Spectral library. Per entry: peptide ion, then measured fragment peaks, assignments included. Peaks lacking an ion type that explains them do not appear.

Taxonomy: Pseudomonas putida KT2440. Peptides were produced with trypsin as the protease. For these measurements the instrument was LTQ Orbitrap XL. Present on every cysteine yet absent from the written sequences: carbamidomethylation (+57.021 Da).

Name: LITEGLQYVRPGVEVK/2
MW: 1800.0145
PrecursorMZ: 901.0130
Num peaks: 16
129.1023 27 y1-H2O
147.1125 28 y1
199.1803 76 a2
227.1749 35 b2
246.1802 28 y2
628.3663 43 y6
672.8888 16 y12 2+
784.4680 38 y7
787.9255 100 y14 2+
883.5452 16 y8
1046.5978 43 y9
1173.6487 28 b10
1174.6577 68 y10
1344.7528 39 y12
1555.8387 7 b14
1574.8501 50 y14
Chance of being right: 99%

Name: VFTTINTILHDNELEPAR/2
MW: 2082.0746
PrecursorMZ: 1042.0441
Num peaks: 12
343.2086 69 y3
431.2258 8 b4-H2O
828.4196 19 y7
919.4718 8 b16 2+
943.4561 19 y8
1033.0348 27 p-H2O 2+
1033.5238 60 p-NH3 2+
1080.5082 76 y9
1193.5919 100 y10
1306.6680 45 y11
1407.7228 8 y12
1521.7795 91 y13
Chance of being right: 85%
Competing matches: VFTTLNTILHDNELEPAR (10%)

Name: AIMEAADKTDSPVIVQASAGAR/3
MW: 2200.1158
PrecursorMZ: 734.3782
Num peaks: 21
157.1332 21 a2
185.1275 16 b2
197.1276 3 internal-PV
261.0897 3 internal-ME
303.1771 10 y3
321.6666 6 y7-H2O 2+
374.2156 6 y4
461.2451 45 y5
532.2830 73 y6
615.7838 6 b12 2+
643.3104 10 y7-NH3
660.3403 100 y7
665.3174 5 b13 2+
759.4075 78 y8
872.4907 44 y9
1008.9882 2 y20 2+
1046.4814 3 b10
1068.6206 5 y11
1115.5066 14 b11-H2O
1133.5140 29 b11
1329.6235 30 b13
Chance of being right: 99%

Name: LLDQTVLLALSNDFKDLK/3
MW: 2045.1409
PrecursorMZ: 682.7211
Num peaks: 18
147.1126 12 y1
199.1803 100 a2
227.1753 32 b2
244.0928 19 internal-DQ
260.1961 28 y2
327.1284 13 internal-DQT-H2O
342.2037 6 b3
345.1410 6 internal-DQT
650.3795 3 y5
670.3781 6 b6
688.8896 3 y12 2+
879.4618 3 y7
910.4922 29 y16 2+
966.4847 37 y8
1079.5731 35 y9
1150.6097 40 y10
1263.6931 25 y11
1376.7855 26 y12
Chance of being right: 99%